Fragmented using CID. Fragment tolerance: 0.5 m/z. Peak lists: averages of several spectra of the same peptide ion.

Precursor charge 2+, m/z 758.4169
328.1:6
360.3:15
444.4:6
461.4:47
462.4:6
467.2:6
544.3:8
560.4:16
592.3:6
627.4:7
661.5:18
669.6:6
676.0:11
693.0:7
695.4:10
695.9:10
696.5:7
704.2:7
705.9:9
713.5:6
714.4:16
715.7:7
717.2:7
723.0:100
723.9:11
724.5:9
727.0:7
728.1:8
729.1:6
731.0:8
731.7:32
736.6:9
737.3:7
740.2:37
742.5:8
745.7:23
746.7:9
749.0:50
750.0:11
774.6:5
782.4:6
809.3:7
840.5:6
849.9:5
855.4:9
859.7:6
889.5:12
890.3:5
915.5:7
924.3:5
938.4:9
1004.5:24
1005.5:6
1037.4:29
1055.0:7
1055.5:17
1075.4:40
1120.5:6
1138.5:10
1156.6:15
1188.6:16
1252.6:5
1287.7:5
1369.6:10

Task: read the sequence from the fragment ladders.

The 2+ precursor at m/z 758.4169 corresponds to a neutral mass of 1514.819 Da.

y-ion series, C-terminus onward, starting at 19.018 (water plus a proton):
y ion 360.3: +341.3 = an unread stretch
y ion 461.4: +101.1 = T
y ion 560.4: +99.0 = V
y ion 661.5: +101.1 = T
y ion 774.6: +113.1 = L/I
y ion 889.5: +114.9 = D
y ion 1004.5: +115.0 = D
y ion 1075.4: +70.9 = A
y ion 1188.6: +113.2 = L/I
y ion 1287.7: +99.1 = V
Delta mass, final y ion to intact peptide (MH+): 228.1 = a gap that may be D + L/I, or E + V, or M + P, or N + N (this step gives no order)

b ions read from the N-terminal end; the starting point is a proton (1.007):
b ion 328.1: +327.1 = an unread stretch
b ion 627.4: +299.3 = a gap that may be L/I + W (this step gives no order)
b ion 742.5: +115.1 = D
b ion 855.4: +112.9 = L/I
b ion 1055.5: +200.1 = a gap that may be A + E, or C + P, or L/I + S, or T + V (this step gives no order)
b ion 1156.6: +101.1 = T
b ion 1369.6: +213.0 = a gap that may be G + R, or N + V (this step gives no order)
Spacing between the final b ion and MH+ minus water: 128.2 = K/Q

Together the steps give [228.1]VLADDLTVT[213.0](K/Q), with each open stretch written as its mass. L is written for L/I.

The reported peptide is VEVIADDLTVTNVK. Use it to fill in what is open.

228.1 Da is VE, whose residues add up to 228.111.
213.0 Da is NV, whose residues add up to 213.111.
Calculated mass 1514.819 Da; observed 1514.819 Da.

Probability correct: 99%
Explained peaks: b(3) 328.1, y(3) 360.3, y(4) 461.4, y(4) iso1 462.4, y(5) 560.4, b(6) 627.4, y(6) 661.5, a(7) 714.4, b(7) 742.5, precursor-H2O++ 749.0, y(7) 774.6, b(8) 855.4, y(8) 889.5, b(9)-H2O 938.4, y(9) 1004.5, y(9) iso1 1005.5, b(10)-H2O 1037.4, b(10) 1055.5, y(10) 1075.4, b(11)-H2O 1138.5, b(11) 1156.6, y(11) 1188.6, b(12)-H2O 1252.6, y(12) 1287.7, b(13) 1369.6